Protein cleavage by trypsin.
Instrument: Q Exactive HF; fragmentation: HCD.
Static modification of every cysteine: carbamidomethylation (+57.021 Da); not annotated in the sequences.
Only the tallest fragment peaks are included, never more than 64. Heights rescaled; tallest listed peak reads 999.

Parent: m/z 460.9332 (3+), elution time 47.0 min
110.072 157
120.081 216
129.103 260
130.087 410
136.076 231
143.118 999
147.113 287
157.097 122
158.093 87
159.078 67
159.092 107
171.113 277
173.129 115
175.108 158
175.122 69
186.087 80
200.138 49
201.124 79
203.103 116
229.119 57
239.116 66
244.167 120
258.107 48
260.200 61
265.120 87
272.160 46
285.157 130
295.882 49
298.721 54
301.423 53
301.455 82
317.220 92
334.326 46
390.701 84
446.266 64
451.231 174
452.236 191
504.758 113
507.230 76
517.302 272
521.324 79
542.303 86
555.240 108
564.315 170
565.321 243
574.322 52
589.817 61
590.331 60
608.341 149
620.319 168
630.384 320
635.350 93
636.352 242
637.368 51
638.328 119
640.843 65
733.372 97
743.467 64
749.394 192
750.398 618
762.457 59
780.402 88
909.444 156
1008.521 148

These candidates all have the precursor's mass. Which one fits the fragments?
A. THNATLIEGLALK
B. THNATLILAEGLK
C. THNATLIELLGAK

B - THNATLILAEGLK.

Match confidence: 99%
Ion assignments: y1 (147.113); y2 (260.200); y3 (317.220); y4 (446.266); y5 (517.302); y6 (630.384); y7 (743.467); b2 (239.116); b6 (638.328); y1-H2O (129.103); y1-NH3 (130.087); b5-H2O (507.230); b6-H2O (620.319); imm(H) (110.072)